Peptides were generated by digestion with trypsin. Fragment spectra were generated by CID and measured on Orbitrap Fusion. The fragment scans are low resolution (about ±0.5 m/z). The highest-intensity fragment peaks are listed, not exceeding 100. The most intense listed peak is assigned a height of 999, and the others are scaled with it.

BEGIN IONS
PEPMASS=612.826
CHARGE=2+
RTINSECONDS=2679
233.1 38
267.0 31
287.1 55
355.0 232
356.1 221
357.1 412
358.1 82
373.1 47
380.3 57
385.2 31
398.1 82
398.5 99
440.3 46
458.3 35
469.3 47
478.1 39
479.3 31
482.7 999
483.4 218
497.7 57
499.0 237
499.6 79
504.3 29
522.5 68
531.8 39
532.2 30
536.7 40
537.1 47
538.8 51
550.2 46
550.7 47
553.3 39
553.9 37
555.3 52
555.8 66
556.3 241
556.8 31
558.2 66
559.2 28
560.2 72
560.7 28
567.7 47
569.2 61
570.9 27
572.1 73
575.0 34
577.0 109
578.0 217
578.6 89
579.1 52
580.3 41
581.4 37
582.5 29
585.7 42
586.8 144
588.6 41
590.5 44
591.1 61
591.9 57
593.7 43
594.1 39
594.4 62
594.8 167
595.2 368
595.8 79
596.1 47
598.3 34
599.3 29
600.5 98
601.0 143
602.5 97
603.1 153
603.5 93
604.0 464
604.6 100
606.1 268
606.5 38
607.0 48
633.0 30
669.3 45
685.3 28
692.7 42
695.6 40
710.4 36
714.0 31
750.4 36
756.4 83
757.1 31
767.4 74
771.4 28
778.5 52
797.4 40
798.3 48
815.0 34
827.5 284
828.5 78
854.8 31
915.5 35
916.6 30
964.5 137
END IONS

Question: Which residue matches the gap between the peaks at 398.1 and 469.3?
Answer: The match is alanine (A): gap 71.2, residue mass 71.0.

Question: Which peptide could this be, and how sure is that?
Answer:
1) LFHAAEFVYK, secure

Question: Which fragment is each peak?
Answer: 380.3 = b3-H2O; 398.1 = b3; 469.3 = b4; 482.7 = y8++; 556.3 = y4 or y9++; 604.0 = p-H2O++; 685.3 = y5; 756.4 = y6; 827.5 = y7; 828.5 = y7 isotope; 915.5 = b8; 964.5 = y8

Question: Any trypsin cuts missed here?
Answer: None were missed.